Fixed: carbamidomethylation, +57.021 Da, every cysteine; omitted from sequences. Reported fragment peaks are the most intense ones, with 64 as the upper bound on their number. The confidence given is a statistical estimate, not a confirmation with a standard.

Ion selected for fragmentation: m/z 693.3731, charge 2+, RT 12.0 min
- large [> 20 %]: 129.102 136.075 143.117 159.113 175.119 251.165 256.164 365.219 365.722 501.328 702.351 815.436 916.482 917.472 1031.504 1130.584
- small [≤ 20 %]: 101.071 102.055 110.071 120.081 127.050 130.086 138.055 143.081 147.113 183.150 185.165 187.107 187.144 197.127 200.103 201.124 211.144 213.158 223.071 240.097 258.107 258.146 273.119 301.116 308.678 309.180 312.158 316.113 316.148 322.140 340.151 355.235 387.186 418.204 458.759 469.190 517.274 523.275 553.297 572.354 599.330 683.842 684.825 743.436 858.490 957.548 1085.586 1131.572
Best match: AAIVDTIGQVQDR 0.99
PTMs: none
Theoretical neutral mass: 1384.7310 Da
Error: +0.4 ppm
Intensity explained: 39%
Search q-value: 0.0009
Species: Dictyostelium discoideum
Neutral mass: 1384.732 Da
Order taken from the database: G8-Q9, Q11-D12
Marked peaks:
101.071	imm. Q
143.081	b2+
175.119	y1+
256.164	b3+
273.119	y2-NH3+
316.148	VDT internal
355.235	b4+
387.186	DTIG internal
418.204	y3+
517.274	y4+
553.297	b6-H2O+
702.351	y6+
815.436	y7+
916.482	y8+
1031.504	y9+
1130.584	y10+

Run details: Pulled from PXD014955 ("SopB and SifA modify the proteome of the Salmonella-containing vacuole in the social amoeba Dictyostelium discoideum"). The study's record names Dictyostelium discoideum and Salmonella enterica subsp. enterica serovar Typhimurium str. 14028S. Recorded for this sample: fraction: gel slice 3. The peptides come from proteins digested with trypsin. MS instrument: Q Exactive | fragmentation: HCD.